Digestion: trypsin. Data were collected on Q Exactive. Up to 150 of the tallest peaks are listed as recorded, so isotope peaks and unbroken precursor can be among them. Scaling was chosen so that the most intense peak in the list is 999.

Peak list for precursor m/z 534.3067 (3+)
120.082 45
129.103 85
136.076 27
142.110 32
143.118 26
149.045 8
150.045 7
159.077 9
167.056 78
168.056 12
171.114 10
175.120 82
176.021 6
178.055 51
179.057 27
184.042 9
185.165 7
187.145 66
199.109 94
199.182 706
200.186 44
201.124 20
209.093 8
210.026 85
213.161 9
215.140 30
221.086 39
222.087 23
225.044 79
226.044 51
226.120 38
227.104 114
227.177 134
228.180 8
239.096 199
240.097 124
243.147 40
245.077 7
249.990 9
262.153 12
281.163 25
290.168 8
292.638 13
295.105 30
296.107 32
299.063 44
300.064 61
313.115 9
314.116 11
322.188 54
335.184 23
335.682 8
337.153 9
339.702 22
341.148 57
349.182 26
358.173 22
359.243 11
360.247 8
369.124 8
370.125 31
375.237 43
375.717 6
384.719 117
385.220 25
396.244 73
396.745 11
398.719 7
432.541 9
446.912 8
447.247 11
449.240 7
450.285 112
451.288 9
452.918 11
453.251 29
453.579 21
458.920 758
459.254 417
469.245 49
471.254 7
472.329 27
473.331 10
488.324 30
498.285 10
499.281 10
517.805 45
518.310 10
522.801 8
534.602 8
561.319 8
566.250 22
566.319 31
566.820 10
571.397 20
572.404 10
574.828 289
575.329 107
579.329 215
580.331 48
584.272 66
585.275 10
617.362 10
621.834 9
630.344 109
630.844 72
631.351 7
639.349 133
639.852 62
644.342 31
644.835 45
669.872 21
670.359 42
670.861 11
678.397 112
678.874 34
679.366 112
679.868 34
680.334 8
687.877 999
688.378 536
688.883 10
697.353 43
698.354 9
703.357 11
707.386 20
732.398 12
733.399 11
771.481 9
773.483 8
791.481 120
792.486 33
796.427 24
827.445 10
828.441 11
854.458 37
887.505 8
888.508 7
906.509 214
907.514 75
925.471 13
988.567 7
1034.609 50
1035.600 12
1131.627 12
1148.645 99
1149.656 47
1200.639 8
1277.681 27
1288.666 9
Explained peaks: y1 = 175.12, y2 = 322.19, y3 = 450.29, y4 = 579.33, y4^2 = 290.17, y5 = 678.40, y5^2 = 339.70, y6 = 791.48, y6^2 = 396.24, y7 = 906.51, y8 = 1034.61, y8^2 = 517.81, y9 = 1148.65, y9^2 = 574.83, y10 = 1277.68, y10^2 = 639.35, y11^2 = 687.88, y11^3 = 458.92, b2 = 227.18, y4-H2O = 561.32, y4-H2O^2 = 281.16, y9-NH3 = 1131.63, y9-NH3^2 = 566.32, y10-H2O^2 = 630.34, y11-H2O^2 = 678.87, y11-NH3^2 = 679.37, a2 = 199.18, int LV-CO = 185.17, int PE-CO = 199.11, int PE-H2O = 209.09, int LV = 213.16, int PE = 227.10, int NK = 243.15, int PEN = 341.15, int NKD = 358.17, int PENK = 469.25, int PENKD = 584.27, int PENKDL = 697.35, Imm-F = 120.08, a2 iso1 = 200.19, b2 iso1 = 228.18, y6^2 iso1 = 396.75, y3 iso1 = 451.29, y11^3 iso1 = 459.25, y8^2 iso1 = 518.31, y9-NH3^2 iso1 = 566.82, y9^2 iso1 = 575.33, y4 iso1 = 580.33, int PENKD iso1 = 585.28, y10-H2O^2 iso1 = 630.84, y10-H2O^2 iso2 = 631.35, y10^2 iso1 = 639.85, y11-NH3^2 iso1 = 679.87, y11^2 iso1 = 688.38, y11^2 iso2 = 688.88, int PENKDL iso1 = 698.35, y6 iso1 = 792.49, y7 iso1 = 907.51, y9 iso1 = 1149.66
Sequence: LIPENKDLVEKFR
Estimated probability: 0.99
PTMs: none
Molecular formula: C73H121N19O21
Error: -0.1 ppm
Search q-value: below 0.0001